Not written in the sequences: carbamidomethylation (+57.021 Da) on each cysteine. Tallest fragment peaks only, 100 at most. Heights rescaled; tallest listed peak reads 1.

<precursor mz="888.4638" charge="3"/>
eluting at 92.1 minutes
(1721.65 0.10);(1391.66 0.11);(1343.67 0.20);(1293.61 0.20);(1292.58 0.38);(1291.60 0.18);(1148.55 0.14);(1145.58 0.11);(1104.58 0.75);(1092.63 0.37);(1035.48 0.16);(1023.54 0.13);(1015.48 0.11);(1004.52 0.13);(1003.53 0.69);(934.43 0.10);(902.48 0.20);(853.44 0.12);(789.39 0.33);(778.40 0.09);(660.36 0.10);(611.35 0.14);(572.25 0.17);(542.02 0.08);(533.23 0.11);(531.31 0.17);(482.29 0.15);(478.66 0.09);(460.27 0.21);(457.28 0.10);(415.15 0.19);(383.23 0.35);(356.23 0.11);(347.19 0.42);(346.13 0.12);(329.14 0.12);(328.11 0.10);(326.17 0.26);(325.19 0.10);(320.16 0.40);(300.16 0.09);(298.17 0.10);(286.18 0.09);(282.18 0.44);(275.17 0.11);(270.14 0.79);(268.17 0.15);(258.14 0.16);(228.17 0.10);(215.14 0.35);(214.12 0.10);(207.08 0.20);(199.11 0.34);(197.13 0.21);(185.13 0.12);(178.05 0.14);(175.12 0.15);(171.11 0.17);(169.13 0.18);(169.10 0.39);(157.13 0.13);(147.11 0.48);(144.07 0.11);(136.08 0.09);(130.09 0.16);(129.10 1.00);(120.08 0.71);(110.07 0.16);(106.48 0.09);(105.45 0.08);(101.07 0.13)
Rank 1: VKSLQADTTNTDTALTTLEEALAEK - high, 90%
PTMs: none
Calculated monoisotopic mass: 2662.3549 Da
Precursor error: +5.5 ppm
Matched intensity: 34%
Bonds covered: 10 of 24
Peak identities:
101.07 imm. Q
129.10 y1-H2O
130.09 y1-NH3
147.11 y1
228.17 b2
258.14 y2-H2O
268.17 int(TAL-H2O)
286.18 int(TAL)
298.17 b3-NH3
347.19 y3
457.28 int(KSLQ)
460.27 y4
531.31 y5
660.36 y6
789.39 y7
902.48 y8
1003.53 y9
1104.58 y10

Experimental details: In terms of species, the sample is from Homo sapiens. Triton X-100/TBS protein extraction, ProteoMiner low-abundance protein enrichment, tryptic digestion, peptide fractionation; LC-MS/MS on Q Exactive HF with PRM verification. Sample details: material: colon tissue; method: LC-MS/MS, Q Exactive HF. Enzyme: trypsin. Fragmentation was carried out by HCD.